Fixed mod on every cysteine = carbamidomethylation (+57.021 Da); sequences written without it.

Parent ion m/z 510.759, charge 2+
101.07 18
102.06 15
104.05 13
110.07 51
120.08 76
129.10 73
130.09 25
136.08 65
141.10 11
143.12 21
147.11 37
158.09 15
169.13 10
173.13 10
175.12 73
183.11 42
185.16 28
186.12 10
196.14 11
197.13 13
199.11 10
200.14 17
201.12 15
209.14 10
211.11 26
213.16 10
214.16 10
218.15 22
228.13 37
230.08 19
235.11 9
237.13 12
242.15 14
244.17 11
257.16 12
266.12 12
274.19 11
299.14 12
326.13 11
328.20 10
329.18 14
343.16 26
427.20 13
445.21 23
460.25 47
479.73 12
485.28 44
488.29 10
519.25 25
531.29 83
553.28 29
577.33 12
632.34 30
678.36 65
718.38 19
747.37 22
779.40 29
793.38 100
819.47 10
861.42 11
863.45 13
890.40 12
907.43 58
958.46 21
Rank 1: LNDFAS[Formyl]AVR (0.90)
Molecular formula: C44H69N13O15 | Calculated monoisotopic mass: 1019.5036 Da | Cleavages seen: 7 of 8 | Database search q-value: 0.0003 | Protein match: Cytochrome c oxidase subunit 5A, mitochondrial (Cox5a, P12787) | Protein positions: 95-103 | Species: Mus musculus | Neutral mass: 1019.503 Da | Residues whose order the peaks leave open: S6-A7
Ion assignments: y1 175.12; y2 274.19; y4 460.25; y5 531.29; y6 678.36; y7 793.38; y8 907.43; b2 228.13; b3 343.16; y1-NH3 158.09; y2-NH3 257.16; y3-NH3 328.20; y8-NH3 890.40; y8-H2O^2 445.21; b2-NH3 211.11; b3-NH3 326.13; a2 200.14; int(ND) 230.08; imm F 120.08

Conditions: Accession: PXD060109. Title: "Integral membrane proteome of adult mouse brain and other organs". The biological material was derived from Mus musculus. Conditions of this sample: genotype: wild type; material: skeletal muscle; extract: integral membrane fraction (carbonate-extracted); time: adult. Protease for the digest: trypsin.